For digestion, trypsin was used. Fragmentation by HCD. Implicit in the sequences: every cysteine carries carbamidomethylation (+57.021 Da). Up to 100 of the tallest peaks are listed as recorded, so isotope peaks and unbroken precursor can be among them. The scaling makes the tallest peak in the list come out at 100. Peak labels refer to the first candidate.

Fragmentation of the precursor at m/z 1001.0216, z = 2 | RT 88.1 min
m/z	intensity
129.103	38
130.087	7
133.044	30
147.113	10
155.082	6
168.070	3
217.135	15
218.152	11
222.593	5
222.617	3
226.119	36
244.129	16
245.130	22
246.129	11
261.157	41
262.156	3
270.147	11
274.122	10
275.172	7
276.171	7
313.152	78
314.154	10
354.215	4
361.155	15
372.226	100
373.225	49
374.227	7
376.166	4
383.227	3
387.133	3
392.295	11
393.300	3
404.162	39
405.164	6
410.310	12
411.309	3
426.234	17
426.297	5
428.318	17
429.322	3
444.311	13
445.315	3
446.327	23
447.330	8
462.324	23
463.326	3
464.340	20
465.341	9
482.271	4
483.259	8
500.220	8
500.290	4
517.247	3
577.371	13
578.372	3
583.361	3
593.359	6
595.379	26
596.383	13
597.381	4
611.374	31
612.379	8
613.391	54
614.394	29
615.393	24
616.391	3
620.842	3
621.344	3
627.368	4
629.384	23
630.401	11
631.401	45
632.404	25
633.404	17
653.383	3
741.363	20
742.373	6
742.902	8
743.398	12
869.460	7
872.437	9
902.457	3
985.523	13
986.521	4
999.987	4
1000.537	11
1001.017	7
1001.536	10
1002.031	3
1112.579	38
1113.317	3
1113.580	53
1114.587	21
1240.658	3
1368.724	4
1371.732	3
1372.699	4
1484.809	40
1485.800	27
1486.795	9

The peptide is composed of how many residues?
A total of 17 residues.

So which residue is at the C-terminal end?
K, lysine.

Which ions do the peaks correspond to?
  129.10 y1-H2O
  130.09 y1-NH3
  133.04 C(cam) immonium
  147.11 y1
  218.15 y2
  226.12 b2-H2O
  244.13 b2
  275.17 y3
  354.22 y4-H2O
  372.23 y4
  373.23 PFK internal
  374.23 PFK internal 13C
  376.17 a3
  404.16 b3
  405.16 b3 13C
  483.26 y5-NH3
  500.22 PLCE internal
  500.29 y5
  517.25 b4
  583.36 PFKPL internal
  620.84 y11^2+
  621.34 y11^2+ 13C
  741.36 PLCELQ internal
  742.37 PLCELQ internal 13C
  742.90 y13^2+
  743.40 PFKPLC internal
  872.44 b7-NH3
  1001.02 prec^2+
  1112.58 y10
  1113.58 y10 13C
  1114.59 y10 13C2
  1484.81 y13
  1485.80 y13 13C
  1486.80 y13 13C2

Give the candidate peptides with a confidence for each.
(carb)-SLCIPFKPLCELQPGAK
Conf.: 99%

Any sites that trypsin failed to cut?
None.

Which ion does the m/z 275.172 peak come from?
The ion y3 accounts for m/z 275.172: the last 3 residues (GAK), charge 1+.

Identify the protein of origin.
Bifunctional glutamate/proline--tRNA ligase (EPRS1, P07814), residues 1478 to 1494.

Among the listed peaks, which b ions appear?
b2, b3 and b4.